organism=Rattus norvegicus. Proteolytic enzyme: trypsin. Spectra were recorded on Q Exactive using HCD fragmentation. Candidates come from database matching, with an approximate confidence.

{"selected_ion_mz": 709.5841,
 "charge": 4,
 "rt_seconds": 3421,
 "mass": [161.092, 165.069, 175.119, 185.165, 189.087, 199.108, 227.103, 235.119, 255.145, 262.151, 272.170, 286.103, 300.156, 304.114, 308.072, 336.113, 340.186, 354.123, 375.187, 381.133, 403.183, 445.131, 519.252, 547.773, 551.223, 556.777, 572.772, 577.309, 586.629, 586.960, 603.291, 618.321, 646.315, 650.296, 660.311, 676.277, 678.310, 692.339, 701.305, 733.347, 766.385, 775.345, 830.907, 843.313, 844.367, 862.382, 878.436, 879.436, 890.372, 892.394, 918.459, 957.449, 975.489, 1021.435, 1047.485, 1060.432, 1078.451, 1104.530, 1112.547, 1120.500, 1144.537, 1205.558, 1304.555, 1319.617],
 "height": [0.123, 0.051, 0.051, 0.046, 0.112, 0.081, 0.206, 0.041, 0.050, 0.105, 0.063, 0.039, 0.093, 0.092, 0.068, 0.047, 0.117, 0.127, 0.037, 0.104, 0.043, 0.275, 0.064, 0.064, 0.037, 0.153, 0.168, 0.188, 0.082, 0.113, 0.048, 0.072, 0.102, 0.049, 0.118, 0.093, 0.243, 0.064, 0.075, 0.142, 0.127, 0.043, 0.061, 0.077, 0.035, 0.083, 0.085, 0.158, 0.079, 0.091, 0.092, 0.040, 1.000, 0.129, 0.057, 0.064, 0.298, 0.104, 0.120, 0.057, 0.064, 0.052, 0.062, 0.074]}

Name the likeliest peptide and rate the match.
TSDVKDSETDPELVNTGEGKDVQESR
Reliability: 98%

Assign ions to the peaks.
a2+: 161.092
y1+: 175.119
b2+: 189.087
y2+: 262.151
b3-H2O+: 286.103
b3+: 304.114
internal PEL: 340.186
a4+: 375.187
b4+: 403.183
y4+: 519.252
y16+++: 586.629
y16+++ isotope: 586.960
y11++: 603.291
y5+: 618.321
y12++: 660.311
y14++: 766.385
y15++: 830.907
b8-H2O+: 844.367
b8+: 862.382
y16++: 879.436
y8+: 918.459
b10-H2O+: 1060.432
b10+: 1078.451
y10+: 1104.530
b12+: 1304.555
y12+: 1319.617
Likely also present: M[+15.9949]C[+57.0215]HPSVDGFTPR, 2+, precursor 710.31. Ions: y2+ 272.170, b2+ 308.072, b3+ 445.131, y5+ 577.309, y6+ 692.339, b7+ 843.313, y8+ 878.436, y9+ 975.489, y10+ 1112.547